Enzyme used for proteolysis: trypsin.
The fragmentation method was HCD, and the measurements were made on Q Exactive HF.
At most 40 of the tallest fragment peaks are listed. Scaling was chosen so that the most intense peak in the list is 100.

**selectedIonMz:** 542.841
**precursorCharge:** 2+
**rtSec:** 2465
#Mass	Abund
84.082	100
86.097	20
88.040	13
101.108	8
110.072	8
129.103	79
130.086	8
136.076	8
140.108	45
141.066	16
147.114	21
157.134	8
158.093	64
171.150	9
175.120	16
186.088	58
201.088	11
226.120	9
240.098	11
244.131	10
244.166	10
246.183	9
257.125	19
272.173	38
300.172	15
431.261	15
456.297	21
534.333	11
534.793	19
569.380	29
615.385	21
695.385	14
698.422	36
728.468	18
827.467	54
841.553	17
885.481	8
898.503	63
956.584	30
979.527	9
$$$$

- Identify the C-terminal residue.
  K = lysine.

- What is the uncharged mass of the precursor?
  1083.667 Da, obtained as 2 × (m/z − 1.00728).

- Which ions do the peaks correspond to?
  y1 +K = 147.114 | y2 +V = 246.183 | y4 +AN = 431.261 | y5 +K[Propionyl] = 615.385 | y6 +L = 728.468 | y7 +L = 841.553 | y8 +D = 956.584 | b2 +KD = 244.131 | y1-H2O = 129.103 | y1-NH3 = 130.086 | b2-H2O = 226.120 | a1 = 101.108 | parent-NH3²⁺ = 534.333 | imm K-NH3 = 84.082 | imm L/I = 86.097 | imm D = 88.040

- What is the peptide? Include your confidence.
  1) KDLLK[Propionyl]ANVK, 0.90

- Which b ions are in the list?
  b2.

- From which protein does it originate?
  Malate dehydrogenase, cytoplasmic (MDH1, P40925), residues 99 to 107.